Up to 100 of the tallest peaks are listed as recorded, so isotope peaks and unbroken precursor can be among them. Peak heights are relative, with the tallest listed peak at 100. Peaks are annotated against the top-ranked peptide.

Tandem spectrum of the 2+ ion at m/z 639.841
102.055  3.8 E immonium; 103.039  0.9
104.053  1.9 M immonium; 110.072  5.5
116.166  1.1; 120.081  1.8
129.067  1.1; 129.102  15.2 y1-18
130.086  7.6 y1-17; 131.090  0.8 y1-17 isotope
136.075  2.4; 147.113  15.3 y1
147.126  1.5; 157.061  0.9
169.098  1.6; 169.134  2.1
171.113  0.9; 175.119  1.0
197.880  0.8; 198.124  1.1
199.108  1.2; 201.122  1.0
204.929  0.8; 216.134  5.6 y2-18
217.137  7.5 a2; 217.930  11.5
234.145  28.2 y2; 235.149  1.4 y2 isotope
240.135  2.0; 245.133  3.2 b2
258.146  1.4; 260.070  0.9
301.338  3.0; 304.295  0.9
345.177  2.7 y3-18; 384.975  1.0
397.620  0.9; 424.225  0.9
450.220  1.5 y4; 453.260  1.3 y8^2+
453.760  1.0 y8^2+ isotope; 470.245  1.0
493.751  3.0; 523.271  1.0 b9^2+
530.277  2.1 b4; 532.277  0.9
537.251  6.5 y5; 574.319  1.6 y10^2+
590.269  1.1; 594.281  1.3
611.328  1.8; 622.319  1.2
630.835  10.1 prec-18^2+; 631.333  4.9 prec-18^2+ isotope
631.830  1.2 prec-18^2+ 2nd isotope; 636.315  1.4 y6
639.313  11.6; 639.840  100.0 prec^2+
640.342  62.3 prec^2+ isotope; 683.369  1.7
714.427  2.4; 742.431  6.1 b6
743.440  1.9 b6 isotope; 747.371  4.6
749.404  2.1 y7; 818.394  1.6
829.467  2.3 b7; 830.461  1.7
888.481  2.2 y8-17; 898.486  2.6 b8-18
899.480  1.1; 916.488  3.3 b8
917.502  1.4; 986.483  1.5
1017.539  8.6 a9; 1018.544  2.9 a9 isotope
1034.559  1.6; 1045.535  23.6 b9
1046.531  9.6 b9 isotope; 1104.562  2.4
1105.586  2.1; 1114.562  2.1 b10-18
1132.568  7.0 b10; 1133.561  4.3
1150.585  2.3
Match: MLERLVSSESK
Probability: 99%
Chemical formula: C53H95N15O19S; Matched intensity: 79%; Cleavages seen: 10 of 10; Precursor neutral mass: 1277.667 Da

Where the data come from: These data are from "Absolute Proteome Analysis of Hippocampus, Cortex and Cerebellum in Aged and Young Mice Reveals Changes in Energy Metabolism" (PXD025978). Sample: Mus musculus. Recorded for this sample: strain: C57BL/10J; extract: SDS lysate, MED FASP LysC and trypsin digest. The protease here was trypsin. MS/MS on Q Exactive HF, fragmentation by HCD.